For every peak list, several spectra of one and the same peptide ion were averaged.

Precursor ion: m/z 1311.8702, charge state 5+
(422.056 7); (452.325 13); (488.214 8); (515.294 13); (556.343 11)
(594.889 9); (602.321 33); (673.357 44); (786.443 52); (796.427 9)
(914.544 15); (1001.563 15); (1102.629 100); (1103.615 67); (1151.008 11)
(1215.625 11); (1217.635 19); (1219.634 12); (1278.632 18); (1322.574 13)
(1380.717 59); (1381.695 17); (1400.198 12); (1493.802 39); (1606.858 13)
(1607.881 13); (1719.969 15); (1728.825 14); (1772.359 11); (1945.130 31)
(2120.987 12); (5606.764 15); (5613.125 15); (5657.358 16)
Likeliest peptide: DIQMTQSPSTLSASVGDRVTITC(cam)SASSRVGYMHWYQQKPGKAPKLLIYDTSKLASGVPSR, 0.60
Fragment annotation:
ion	m/z
int. PKLL	452.325
b4	488.214
y5	515.294
y6	602.321
y7	673.357
y8	786.443
y9	914.544
y10	1001.563
y11	1102.629
y11 13C	1103.615
y12	1217.635
y13	1380.717
y14	1493.802
y15	1606.858
y15 13C	1607.881
y16	1719.969
y18	1945.130
b38-NH3^2	2120.987

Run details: The experiment used HCD for fragmentation.